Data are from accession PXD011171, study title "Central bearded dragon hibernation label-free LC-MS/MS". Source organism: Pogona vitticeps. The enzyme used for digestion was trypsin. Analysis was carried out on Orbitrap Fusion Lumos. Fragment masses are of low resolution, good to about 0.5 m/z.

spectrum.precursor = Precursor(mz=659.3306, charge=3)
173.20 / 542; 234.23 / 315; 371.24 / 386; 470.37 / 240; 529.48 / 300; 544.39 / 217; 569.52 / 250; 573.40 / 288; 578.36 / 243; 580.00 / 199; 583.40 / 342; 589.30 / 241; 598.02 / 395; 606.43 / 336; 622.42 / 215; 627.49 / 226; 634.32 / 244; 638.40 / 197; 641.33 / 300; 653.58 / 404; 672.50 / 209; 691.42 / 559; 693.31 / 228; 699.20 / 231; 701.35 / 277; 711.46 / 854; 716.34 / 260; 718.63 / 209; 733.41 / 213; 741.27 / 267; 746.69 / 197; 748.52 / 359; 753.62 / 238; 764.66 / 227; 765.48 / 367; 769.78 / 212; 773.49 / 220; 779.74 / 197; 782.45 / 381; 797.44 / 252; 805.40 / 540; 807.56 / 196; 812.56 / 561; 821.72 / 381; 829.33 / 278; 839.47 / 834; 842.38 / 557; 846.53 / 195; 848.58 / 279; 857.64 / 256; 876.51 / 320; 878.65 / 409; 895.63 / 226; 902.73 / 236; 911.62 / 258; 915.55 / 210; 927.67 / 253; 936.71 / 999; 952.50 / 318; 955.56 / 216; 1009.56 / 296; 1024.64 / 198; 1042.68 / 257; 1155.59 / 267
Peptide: NFGPKGFGFGQGAGALVHSQ [0.99]
Precursor mass error: -0.0 ppm
Backbone bonds with an ion: 12 of 19
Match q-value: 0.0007
Protein match: Cysteine and glycine-rich protein 1 (CSRP1, A0A6J0STL3)
Position in protein: 174-193
Precursor neutral mass: 1974.970 Da
Residues whose order the peaks leave open: N1-K5, G6-F7, G14-A15, H18-S19
Fragment assignments: y2 or a2 at 234.23; y3 at 371.24; y4 at 470.37; b5 at 544.39; b11++ at 569.52; a6 at 573.40; y5 at 583.40; b12++ at 598.02; precursor-H2O+++ at 653.58; y7 at 711.46; b7 at 748.52; y8-NH3 at 765.48; y8 at 782.45; b8 at 805.40; y9 at 839.47; b19++ at 915.55; b9 at 952.50; b10 at 1009.56; y11 at 1024.64